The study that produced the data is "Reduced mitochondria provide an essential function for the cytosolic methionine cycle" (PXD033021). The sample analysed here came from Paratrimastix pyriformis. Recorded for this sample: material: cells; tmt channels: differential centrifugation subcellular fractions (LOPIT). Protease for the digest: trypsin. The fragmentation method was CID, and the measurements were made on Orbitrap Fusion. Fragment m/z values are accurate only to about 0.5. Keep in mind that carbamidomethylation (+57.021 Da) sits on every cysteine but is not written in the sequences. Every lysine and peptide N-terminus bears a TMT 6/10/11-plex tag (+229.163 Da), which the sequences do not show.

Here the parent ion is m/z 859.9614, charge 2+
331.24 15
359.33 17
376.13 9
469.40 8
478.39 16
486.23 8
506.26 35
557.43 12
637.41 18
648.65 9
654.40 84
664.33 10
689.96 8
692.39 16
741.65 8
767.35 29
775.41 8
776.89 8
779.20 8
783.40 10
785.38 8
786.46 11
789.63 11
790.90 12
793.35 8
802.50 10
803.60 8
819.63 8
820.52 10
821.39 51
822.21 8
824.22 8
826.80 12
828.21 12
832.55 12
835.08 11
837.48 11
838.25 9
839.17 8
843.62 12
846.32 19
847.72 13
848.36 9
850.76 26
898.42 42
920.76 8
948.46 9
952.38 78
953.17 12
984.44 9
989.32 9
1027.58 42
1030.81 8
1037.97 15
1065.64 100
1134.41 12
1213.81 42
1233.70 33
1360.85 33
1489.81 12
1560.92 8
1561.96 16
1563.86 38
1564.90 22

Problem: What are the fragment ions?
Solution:
- y4, 486.23
- y5, 557.43
- y6, 654.40
- y7, 767.35
- y8, 898.42
- y9, 1027.58
- y10, 1213.81
- y11, 1360.85
- b1, 359.33
- b2, 506.26
- b3, 692.39
- b4, 821.39
- b5, 952.38
- b6, 1065.64
- b8, 1233.70
- y6-NH3, 637.41
- a1, 331.24
- a2, 478.39
- a3, 664.33
- a4, 793.35
- b4 iso1, 822.21

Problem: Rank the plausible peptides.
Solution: EFWEMIPAPTIR, probability 99%

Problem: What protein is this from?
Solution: Condensin-2 complex subunit G2 (PAPYR_7994, A0ABQ8UIQ1), residues 441 to 452.

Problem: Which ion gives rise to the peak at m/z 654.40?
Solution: m/z 654.40, ion y6, the last 6 residues (PAPTIR), charge 1+.